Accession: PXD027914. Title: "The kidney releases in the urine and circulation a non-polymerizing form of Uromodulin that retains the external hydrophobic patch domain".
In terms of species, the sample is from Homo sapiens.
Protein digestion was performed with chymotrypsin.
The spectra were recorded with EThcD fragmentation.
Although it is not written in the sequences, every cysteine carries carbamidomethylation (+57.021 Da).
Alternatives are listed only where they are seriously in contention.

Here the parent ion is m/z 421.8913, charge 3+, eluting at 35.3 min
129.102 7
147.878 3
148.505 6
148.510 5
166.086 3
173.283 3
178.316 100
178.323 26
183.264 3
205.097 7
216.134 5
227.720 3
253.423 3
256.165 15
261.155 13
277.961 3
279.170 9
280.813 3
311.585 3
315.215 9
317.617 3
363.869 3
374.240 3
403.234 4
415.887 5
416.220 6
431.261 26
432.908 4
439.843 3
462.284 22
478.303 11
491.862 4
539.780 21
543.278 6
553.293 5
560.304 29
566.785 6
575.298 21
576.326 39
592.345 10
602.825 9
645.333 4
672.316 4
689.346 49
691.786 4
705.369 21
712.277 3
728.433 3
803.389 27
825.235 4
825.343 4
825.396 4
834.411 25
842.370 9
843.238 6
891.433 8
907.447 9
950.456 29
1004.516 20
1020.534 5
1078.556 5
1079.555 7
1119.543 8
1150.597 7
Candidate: KDLGEENFKAL
Probability correct: 99%
Modified residues: none | Precursor mass error: +1.1 ppm | Intensity explained: 60% | Cleavages seen: 10 of 10 | Protein: Albumin (ALB, P02768) | Location: 36-46 | Species: Homo sapiens | Neutral mass: 1262.652 Da
Marked peaks:
* 216.13 = c(4)^2
* 261.16 = c(2)
* 315.22 = z(3)
* 374.24 = c(3)
* 415.89 = precursor-H2O^3
* 416.22 = precursor-NH3^3
* 431.26 = c(4)
* 462.28 = z(4)
* 478.30 = y(4)
* 539.78 = c(9)^2
* 543.28 = b(5)
* 560.30 = c(5)
* 566.79 = b(10)^2
* 575.30 = c(10)^2
* 576.33 = z(5)
* 592.35 = y(5)
* 672.32 = b(6)
* 689.35 = c(6)
* 705.37 = z(6)
* 803.39 = c(7)
* 834.41 = z(7)
* 891.43 = z(8)
* 907.45 = y(8)
* 950.46 = c(8)
* 1004.52 = z(9)
* 1020.53 = y(9)
* 1078.56 = c(9)
* 1119.54 = z(10)